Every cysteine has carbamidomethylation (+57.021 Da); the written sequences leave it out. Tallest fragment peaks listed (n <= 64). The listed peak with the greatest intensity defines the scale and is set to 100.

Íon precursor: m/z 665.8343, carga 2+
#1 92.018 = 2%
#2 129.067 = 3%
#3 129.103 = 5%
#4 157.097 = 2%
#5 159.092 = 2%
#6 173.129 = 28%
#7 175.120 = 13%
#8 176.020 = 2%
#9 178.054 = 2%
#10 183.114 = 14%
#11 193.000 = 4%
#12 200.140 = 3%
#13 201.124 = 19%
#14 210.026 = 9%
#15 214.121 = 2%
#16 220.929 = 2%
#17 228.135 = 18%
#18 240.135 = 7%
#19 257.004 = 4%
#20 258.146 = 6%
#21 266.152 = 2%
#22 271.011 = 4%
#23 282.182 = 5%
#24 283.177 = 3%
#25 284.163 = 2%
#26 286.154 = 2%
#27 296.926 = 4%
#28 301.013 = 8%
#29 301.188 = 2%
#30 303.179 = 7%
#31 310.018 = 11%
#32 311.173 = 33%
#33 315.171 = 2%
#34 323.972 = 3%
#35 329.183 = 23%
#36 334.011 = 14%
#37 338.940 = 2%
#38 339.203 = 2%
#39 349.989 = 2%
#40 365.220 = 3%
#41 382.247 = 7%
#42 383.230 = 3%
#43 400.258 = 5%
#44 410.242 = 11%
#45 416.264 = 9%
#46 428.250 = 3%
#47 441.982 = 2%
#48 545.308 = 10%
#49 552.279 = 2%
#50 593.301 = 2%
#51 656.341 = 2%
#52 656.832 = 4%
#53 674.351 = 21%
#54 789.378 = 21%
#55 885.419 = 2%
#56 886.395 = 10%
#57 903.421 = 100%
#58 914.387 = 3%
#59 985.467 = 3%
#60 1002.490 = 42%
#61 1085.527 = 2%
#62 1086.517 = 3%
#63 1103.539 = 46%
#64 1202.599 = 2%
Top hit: AGVTVNDEELQR
Certainty: 99%
PTMs: none
Chemical formula: C54H91N17O22
Monoisotopic mass: 1329.6525 Da
Error: +1.2 ppm
Order not fixed by the main ion series: A1-G2
Fragment matches:
#1 92.018 = 2% (unassigned)
#2 129.067 = 3% (b2)
#3 129.103 = 5% (internal GV-CO)
#4 157.097 = 2% (internal GV)
#5 159.092 = 2% (unassigned)
#6 173.129 = 28% (internal VT-CO)
#7 175.120 = 13% (y1)
#8 176.020 = 2% (unassigned)
#9 178.054 = 2% (unassigned)
#10 183.114 = 14% (internal VT-H2O)
#11 193.000 = 4% (unassigned)
#12 200.140 = 3% (a3)
#13 201.124 = 19% (internal VT)
#14 210.026 = 9% (unassigned)
#15 214.121 = 2% (internal VN)
#16 220.929 = 2% (unassigned)
#17 228.135 = 18% (b3)
#18 240.135 = 7% (internal GVT-H2O)
#19 257.004 = 4% (unassigned)
#20 258.146 = 6% (internal GVT)
#21 266.152 = 2% (unassigned)
#22 271.011 = 4% (unassigned)
#23 282.182 = 5% (unassigned)
#24 283.177 = 3% (unassigned)
#25 284.163 = 2% (unassigned)
#26 286.154 = 2% (y2-NH3)
#27 296.926 = 4% (unassigned)
#28 301.013 = 8% (unassigned)
#29 301.188 = 2% (a4)
#30 303.179 = 7% (y2)
#31 310.018 = 11% (unassigned)
#32 311.173 = 33% (b4-H2O)
#33 315.171 = 2% (internal TVN)
#34 323.972 = 3% (unassigned)
#35 329.183 = 23% (b4)
#36 334.011 = 14% (unassigned)
#37 338.940 = 2% (unassigned)
#38 339.203 = 2% (unassigned)
#39 349.989 = 2% (unassigned)
#40 365.220 = 3% (unassigned)
#41 382.247 = 7% (unassigned)
#42 383.230 = 3% (unassigned)
#43 400.258 = 5% (a5)
#44 410.242 = 11% (b5-H2O)
#45 416.264 = 9% (y3)
#46 428.250 = 3% (b5)
#47 441.982 = 2% (unassigned)
#48 545.308 = 10% (y4)
#49 552.279 = 2% (y9(2+))
#50 593.301 = 2% (unassigned)
#51 656.341 = 2% (y5-H2O)
#52 656.832 = 4% (parent-H2O(2+))
#53 674.351 = 21% (y5)
#54 789.378 = 21% (y6)
#55 885.419 = 2% (y7-H2O)
#56 886.395 = 10% (y7-NH3)
#57 903.421 = 100% (y7)
#58 914.387 = 3% (unassigned)
#59 985.467 = 3% (y8-NH3)
#60 1002.490 = 42% (y8)
#61 1085.527 = 2% (y9-H2O)
#62 1086.517 = 3% (y9-NH3)
#63 1103.539 = 46% (y9)
#64 1202.599 = 2% (y10)

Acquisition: Proteins were proteolysed with trypsin. What were the spectra measured on? Q Exactive.